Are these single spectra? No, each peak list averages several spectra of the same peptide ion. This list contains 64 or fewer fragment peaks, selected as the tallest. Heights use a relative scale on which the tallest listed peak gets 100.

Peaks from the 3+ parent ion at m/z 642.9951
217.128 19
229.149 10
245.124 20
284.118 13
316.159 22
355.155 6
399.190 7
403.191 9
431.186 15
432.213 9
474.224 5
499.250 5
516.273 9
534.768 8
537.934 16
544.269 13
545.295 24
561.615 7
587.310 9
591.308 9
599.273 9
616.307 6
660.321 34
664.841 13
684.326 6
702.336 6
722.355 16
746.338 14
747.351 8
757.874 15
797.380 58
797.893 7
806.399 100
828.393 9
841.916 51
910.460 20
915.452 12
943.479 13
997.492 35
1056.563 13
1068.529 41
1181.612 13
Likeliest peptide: PFAPADFLASLHDLAADR (0.99)
Elemental formula: C88H131N23O26 | Intensity explained: 87% | Backbone bonds with an ion: 14 of 17 | Order not shown by the fragments: A15-R18
Peaks accounted for:
217.128 19 a2
229.149 10 n/a
245.124 20 b2
284.118 13 internal-PAD
316.159 22 b3
355.155 6 internal-APAD
399.190 7 y7 2+
403.191 9 n/a
431.186 15 internal-PADF
432.213 9 y4
474.224 5 n/a
499.250 5 y9 2+
516.273 9 n/a
534.768 8 y10 2+
537.934 16 y15 3+
544.269 13 internal-PADFL
545.295 24 y5
561.615 7 y16 3+
587.310 9 n/a
591.308 9 y11 2+
599.273 9 b6
616.307 6 n/a
660.321 34 y6
664.841 13 y12 2+
684.326 6 n/a
702.336 6 n/a
722.355 16 y13 2+
746.338 14 b7
747.351 8 b7 13C
757.874 15 y14 2+
797.380 58 y7
797.893 7 y15-NH3 2+
806.399 100 y15 2+
828.393 9 n/a
841.916 51 y16 2+
910.460 20 y8
915.452 12 y17 2+
943.479 13 n/a
997.492 35 y9
1056.563 13 n/a
1068.529 41 y10
1181.612 13 y11

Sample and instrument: Biological source: Zea mays. MS2 fragmentation method: CID.